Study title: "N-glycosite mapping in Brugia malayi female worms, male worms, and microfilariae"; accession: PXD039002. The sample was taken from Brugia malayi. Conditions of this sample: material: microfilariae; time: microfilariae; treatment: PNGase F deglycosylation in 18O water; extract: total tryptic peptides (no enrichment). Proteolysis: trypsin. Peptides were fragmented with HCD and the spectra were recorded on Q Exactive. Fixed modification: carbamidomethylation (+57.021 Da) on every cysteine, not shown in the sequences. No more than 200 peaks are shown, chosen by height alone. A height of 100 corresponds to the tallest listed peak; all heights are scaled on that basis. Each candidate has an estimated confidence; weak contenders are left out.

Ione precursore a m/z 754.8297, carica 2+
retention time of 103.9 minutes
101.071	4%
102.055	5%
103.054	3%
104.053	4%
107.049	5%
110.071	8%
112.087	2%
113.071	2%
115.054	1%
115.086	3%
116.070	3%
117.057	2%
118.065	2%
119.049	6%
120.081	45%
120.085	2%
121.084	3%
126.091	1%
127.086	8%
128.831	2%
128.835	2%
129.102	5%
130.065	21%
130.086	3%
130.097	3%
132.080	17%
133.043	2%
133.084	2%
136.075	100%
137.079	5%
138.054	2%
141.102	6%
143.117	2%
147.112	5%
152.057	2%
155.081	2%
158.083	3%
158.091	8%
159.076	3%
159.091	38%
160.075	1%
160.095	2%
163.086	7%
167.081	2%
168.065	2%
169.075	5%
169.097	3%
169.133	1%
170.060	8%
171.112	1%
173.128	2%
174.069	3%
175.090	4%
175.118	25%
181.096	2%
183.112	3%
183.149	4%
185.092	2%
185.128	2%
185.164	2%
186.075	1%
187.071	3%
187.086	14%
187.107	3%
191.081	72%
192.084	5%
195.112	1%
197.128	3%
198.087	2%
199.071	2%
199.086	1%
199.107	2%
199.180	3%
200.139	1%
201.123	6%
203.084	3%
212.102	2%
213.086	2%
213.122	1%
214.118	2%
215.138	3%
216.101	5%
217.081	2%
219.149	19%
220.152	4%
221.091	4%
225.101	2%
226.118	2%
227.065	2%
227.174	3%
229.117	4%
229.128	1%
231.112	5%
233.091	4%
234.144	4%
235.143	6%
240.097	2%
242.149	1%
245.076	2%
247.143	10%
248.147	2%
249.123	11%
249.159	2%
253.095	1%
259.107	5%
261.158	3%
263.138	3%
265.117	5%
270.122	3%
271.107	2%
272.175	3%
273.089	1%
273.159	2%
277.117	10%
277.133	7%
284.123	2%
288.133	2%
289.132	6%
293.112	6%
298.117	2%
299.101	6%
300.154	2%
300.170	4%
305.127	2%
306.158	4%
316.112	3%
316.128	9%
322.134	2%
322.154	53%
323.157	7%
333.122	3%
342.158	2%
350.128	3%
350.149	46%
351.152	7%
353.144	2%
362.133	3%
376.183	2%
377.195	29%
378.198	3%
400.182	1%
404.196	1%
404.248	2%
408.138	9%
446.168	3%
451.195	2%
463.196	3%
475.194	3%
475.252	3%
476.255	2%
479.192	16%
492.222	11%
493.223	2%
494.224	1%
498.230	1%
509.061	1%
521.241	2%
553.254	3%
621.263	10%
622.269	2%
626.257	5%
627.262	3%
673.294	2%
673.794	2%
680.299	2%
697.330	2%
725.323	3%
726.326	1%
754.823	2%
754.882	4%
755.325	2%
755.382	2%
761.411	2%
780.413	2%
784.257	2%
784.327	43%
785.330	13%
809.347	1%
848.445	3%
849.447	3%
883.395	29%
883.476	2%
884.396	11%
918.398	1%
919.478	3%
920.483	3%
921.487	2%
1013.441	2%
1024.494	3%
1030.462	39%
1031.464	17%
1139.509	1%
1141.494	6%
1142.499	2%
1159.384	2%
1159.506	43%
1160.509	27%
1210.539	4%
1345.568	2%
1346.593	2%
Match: YWEFVYEDAMR
P(correct): 99%
Modifications: none; Formula: C71H93N15O20S; Calculated monoisotopic mass: 1507.6442 Da; Mass error: +0.4 ppm; Bonds covered: 10 of 10; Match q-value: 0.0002; From protein: Citrate synthase (bma-cts-1, A0A0H5S3C9); Protein positions: 248-258; Species: Brugia malayi; Precursor neutral mass: 1507.645 Da; Residues the ladder does not order: none
Annotated peaks:
175.118: y1
306.158: y2
377.195: y3
492.222: y4
621.263: y5
784.327: y6
883.395: y7
1030.462: y8
1159.506: y9
673.294: y10 2+
350.149: b2
479.192: b3
626.257: b4
725.323: b5
158.091: y1-NH3
289.132: y2-NH3
475.194: y4-NH3
1013.441: y8-NH3
1141.494: y9-H2O
322.154: a2
451.195: a3
697.330: a5
754.823: parent 2+
159.076: int. DA-CO
175.090: int. AM-CO
187.071: int. DA
203.084: int. AM
217.081: int. ED-CO
219.149: int. FV-CO
227.065: int. ED-H2O
235.143: int. VY-CO
245.076: int. ED
247.143: int. FV
249.123: int. EF-CO
259.107: int. EF-H2O
263.138: int. VY
265.117: int. YE-CO
277.117: int. EF
288.133: int. WE-CO
293.112: int. YE
298.117: int. WE-H2O
316.112: int. EDA
316.128: int. WE
376.183: int. EFV
408.138: int. YED
463.196: int. WEF
102.055: immonium E
104.053: immonium M
112.087: immonium R-NH3
120.081: immonium F
136.075: immonium Y
159.091: immonium W
121.084: immonium F iso1
137.079: immonium Y iso1
160.095: immonium W iso1
220.152: int. FV-CO iso1
248.147: int. FV iso1
323.157: a2 iso1
351.152: b2 iso1
378.198: y3 iso1
493.223: y4 iso1
494.224: y4 iso2
622.269: y5 iso1
627.262: b4 iso1
673.794: y10 2+ iso1
726.326: b5 iso1
755.325: parent 2+ iso1
785.330: y6 iso1
884.396: y7 iso1
1031.464: y8 iso1
1142.499: y9-H2O iso1
1160.509: y9 iso1